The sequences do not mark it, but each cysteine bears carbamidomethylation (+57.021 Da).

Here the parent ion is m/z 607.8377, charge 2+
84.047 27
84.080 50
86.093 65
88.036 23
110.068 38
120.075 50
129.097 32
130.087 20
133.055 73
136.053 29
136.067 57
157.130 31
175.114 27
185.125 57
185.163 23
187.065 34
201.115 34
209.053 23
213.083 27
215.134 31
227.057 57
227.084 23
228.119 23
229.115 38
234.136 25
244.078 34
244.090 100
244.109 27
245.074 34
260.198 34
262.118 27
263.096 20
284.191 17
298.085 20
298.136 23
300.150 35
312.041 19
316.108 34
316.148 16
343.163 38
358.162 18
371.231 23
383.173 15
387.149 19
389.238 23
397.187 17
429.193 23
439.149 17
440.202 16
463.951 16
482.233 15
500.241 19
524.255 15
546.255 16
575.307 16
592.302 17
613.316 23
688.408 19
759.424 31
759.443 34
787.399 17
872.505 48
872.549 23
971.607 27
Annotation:
260.198,y2
389.238,y3
575.307,y5
759.424,y7
872.505,y8
244.090,b2
343.163,b3
130.087,y1-NH3
371.231,y3-H2O
84.080,K-NH3 immonium
Leading candidate: DQVIALADELK - 99%
PTMs: none
Explained intensity: 20%
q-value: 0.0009
Precursor neutral mass: 1213.661 Da
Residues the ladder does not order: D1-Q2, A5-L6, A7-D8, L10-K11

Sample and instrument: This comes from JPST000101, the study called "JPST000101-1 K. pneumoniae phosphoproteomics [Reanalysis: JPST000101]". The sample analysed here came from Klebsiella pneumoniae. Phosphoproteomics of bacteria using a phosphopeptide enrichment protocol designed to identify over 1000 phosphopeptides from a single bacterial sample, used to define serine/threonine phosphorylation motifs. Bacterial proteins digested, phosphopeptides enriched, analysed by LC-MS/MS on a TripleTOF 5600. Recorded for this sample: extract: phosphopeptide enrichment. Enzyme used for proteolysis: trypsin. What were the spectra measured on? TripleTOF 5600.